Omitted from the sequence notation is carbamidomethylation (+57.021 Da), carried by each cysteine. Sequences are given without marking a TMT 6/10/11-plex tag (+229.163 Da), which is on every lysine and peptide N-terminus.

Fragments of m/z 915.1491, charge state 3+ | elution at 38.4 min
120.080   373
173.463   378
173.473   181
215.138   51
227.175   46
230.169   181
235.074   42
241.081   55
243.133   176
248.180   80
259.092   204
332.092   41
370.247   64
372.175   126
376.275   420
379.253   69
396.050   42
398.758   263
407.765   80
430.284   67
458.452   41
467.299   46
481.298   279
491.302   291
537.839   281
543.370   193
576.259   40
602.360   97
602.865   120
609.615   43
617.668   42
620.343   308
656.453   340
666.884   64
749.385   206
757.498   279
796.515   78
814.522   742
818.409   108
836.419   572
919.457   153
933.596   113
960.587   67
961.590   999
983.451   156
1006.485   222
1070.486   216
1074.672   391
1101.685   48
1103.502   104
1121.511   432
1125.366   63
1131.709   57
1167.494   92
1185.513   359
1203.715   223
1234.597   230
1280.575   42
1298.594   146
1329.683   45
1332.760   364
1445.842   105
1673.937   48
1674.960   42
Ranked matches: {"SILLTGFLEELLDSM[+15.9949]SEEDK": 0.99}
PTMs: oxidation on M15; Chemical formula: C115[13C]8H201N23[15N]2O42S; Monoisotopic mass: 2742.4291 Da; Precursor error: -1.3 ppm; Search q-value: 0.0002; From protein: Kynureninase (BNA5, G0S6V5); Position in protein: 378-397; Organism: Chaetomium thermophilum; Order not fixed by the main ion series: S1-I2
Fragment matches:
376.275  y1+
491.302  y2+
620.343  y3+
749.385  y4+
836.419  y5+
983.451  y6+
1070.486  y7+
1185.513  y8+
1298.594  y9+
430.284  b2+
543.370  b3+
656.453  b4+
757.498  b5+
814.522  b6+
961.590  b7+
1074.672  b8+
1203.715  b9+
1332.760  b10+
1445.842  b11+
1673.937  b13+
818.409  y5-H2O+
919.457  y6-CH4SO+
1006.485  y7-CH4SO+
1121.511  y8-CH4SO+
1167.494  y8-H2O+
1234.597  y9-CH4SO+
1280.575  y9-H2O+
796.515  b6-H2O+
933.596  a7+
215.138  int LT
227.175  int IL
235.074  int SM[+15.9949]
241.081  int EE-H2O
243.133  int LE
259.092  int EE
372.175  int LEE
120.080  F immonium
230.169  intact tag

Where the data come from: The sample is from Thermochaetoides thermophila. Sample conditions: strain: CGMCC 3.17990; material: mycelium; medium: CCM medium; time: 3 days growth; temperature: 30, 50 and 55 °C mixed in one TMT set; fraction: 15. The protein sample was treated with trypsin for digestion. Mass spectrometer Q Exactive Plus, fragmentation HCD.